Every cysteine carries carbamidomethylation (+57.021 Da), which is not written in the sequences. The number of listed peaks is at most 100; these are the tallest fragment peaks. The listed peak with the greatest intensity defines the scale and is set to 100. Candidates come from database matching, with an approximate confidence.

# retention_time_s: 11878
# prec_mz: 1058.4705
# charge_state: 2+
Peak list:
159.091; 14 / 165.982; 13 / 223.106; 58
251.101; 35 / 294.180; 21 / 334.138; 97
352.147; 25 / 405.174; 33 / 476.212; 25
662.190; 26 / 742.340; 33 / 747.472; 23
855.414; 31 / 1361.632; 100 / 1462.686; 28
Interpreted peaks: y2 294.18, y6 742.34, y7 855.41, y11 1361.63, y12 1462.69, b2 251.10, b3 352.15, b3-H2O 334.14, b4-H2O 405.17, b5-H2O 476.21, a2 223.11
Proposed sequence: SYTAACTPDFFLFDADFK
Chance of being right: 90%
Also possible: none close
PTMs: only the fixed ones
Monoisotopic mass: 2114.9295 Da
Mass error: -1.5 ppm
Share of listed intensity explained: 86%
Backbone bonds with an ion: 7 of 17
Neutral mass: 2114.926 Da

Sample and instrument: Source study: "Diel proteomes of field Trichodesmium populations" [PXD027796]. The sample: organism: Trichodesmium; material: colonies of mixed morphology; setting: open ocean surface, subtropical Atlantic; extract: SDS protein extract, tryptic digest. Proteolysis: trypsin. For these measurements the instrument was Q Exactive HF.